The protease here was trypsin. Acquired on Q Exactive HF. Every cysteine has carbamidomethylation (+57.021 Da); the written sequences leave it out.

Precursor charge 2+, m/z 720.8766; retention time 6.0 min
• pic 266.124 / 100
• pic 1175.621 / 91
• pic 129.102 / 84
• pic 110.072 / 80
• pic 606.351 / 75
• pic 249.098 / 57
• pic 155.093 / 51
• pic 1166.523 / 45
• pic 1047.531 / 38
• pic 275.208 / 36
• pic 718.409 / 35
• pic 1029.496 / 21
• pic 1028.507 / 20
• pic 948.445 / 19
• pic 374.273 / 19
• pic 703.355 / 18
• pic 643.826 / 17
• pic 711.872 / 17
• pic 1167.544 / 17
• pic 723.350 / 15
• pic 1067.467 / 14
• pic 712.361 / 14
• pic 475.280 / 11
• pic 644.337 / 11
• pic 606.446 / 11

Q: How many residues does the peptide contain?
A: Number of residues: 12.

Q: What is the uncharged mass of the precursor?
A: First m/z − 1.00728, then × 2: 1439.739 Da.

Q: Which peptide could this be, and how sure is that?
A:
#1 HQKVDDTNEVKK - 0.99

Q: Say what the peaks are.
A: 110.072 [imm. H], 129.102 [y1-H2O], 249.098 [b2-NH3], 266.124 [b2], 275.208 [y2], 374.273 [y3], 475.280 [b4-H2O], 643.826 [y11-NH3++], 711.872 [precursor-H2O++], 712.361 [precursor-NH3++], 718.409 [y6], 723.350 [b6], 948.445 [y8], 1047.531 [y9], 1067.467 [b9], 1166.523 [b10], 1175.621 [y10]

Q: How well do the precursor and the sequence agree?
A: The calculated m/z is 720.8757, so the error is +1.2 ppm.

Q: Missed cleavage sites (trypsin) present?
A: Missed cleavage count: 2; located after K3 and K11.

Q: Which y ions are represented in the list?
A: y2, y3, y6, y8, y9 and y10.